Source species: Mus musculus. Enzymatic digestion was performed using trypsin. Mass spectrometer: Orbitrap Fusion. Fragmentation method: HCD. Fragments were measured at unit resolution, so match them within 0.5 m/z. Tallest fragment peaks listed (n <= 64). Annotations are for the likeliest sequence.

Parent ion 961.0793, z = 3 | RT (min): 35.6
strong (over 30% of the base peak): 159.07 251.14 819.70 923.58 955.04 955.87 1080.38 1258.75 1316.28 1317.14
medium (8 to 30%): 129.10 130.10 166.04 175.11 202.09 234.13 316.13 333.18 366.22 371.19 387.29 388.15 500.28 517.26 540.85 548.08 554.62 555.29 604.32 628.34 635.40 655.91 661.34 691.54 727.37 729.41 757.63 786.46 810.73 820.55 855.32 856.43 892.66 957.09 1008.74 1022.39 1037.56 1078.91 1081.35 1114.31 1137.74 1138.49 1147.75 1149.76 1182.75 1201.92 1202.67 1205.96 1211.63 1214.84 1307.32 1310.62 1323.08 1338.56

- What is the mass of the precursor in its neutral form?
  2880.216 Da, where the mass equals 3 times (m/z − 1.00728).

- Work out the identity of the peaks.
  234.13 (y2) | 635.40 (y6) | 1037.56 (y10) | 1310.62 (y13) | 655.91 (y13^2) | 691.54 (y14^2) | 1022.39 (y20^2) | 1137.74 (y22^2) | 1201.92 (y23^2) | 1258.75 (y24^2) | 1316.28 (y25^2) | 251.14 (b2) | 366.22 (b3) | 540.85 (b9^2) | 1211.63 (b10) | 786.46 (b14^2) | 129.10 (y1-H2O) | 130.10 (y1-NH3) | 1080.38 (b9 or y21^2) | 955.04 (precursor-H2O^3)

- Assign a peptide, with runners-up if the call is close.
  IHDLEDDLEMSSDASDASGEEGSRTSK
Certainty: 99%

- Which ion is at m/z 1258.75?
  At m/z 1258.75: y24^2, corresponding to the last 24 residues (LEDDLEMSSDASDASGEEGSRTSK), charge 2+.

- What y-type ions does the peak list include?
  y2, y6, y10, y13, y14, y20, y22, y23, y24 and y25.

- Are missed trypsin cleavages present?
  missed=1; after R24.